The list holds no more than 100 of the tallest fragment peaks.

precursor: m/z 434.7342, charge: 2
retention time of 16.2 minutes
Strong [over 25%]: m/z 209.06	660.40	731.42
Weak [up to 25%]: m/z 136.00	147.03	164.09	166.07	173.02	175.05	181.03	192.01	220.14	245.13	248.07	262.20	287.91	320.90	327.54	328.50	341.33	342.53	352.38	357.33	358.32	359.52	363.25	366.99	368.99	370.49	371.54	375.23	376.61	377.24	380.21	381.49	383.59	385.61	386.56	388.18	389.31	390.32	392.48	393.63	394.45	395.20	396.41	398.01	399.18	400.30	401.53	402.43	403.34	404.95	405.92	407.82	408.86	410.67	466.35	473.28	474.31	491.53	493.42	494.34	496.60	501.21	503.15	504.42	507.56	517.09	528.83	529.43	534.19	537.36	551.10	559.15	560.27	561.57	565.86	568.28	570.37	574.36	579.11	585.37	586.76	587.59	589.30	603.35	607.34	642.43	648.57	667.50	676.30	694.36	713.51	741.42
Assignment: HAGEVLSR
Confidence: confident
PTMs: none
Elemental formula: C36H61N13O12
Calculated monoisotopic mass: 867.4563 Da
Matched intensity: 66%
Cleavages seen: 7 of 7
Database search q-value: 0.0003
Order not fixed by the main ion series: none
What each peak is:
mz,ion
175.05,y1
262.20,y2
375.23,y3
474.31,y4
603.35,y5
660.40,y6
731.42,y7
209.06,b2
395.20,b4
494.34,b5
607.34,b6
358.32,y3-17
585.37,y5-18
642.43,y6-18
248.07,b3-18
181.03,a2

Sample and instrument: The sample was digested using trypsin. Expect fragment mass errors of up to 0.5 m/z.